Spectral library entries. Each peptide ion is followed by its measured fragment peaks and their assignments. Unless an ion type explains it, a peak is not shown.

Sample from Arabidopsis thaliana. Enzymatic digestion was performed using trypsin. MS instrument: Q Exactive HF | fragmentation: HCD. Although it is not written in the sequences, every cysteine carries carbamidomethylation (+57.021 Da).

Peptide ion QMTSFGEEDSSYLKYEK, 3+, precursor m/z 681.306
101.071 <10.6> <a1+>
102.056 <18.2> <E immonium>
120.081 <70.4> <F immonium>
129.103 <65.5> <y1-H2O+>
130.086 <14.6> <y1-NH3+>
136.076 <100.0> <Y immonium>
147.113 <53.9> <y1+>
232.113 <16.5> <a2+>
243.079 <15.5> <b2-NH3+>
272.087 <11.1> <int DSS-H2O>
290.098 <10.0> <int DSS>
344.130 <12.9> <b3-NH3+>
439.220 <35.6> <y3+>
509.266 <16.9> <y8++>
567.315 <9.3> <y4+>
634.264 <11.3> <b6-H2O+>
675.306 <43.5> <parent-H2O+++>
724.333 <52.9> <y12++>
724.836 <55.5> <y12++ 13C>
763.305 <13.9> <b7-H2O+>
797.870 <37.3> <y13++>
891.907 <16.5> <y15++>
1132.558 <11.8> <y9+>
Confidence: firm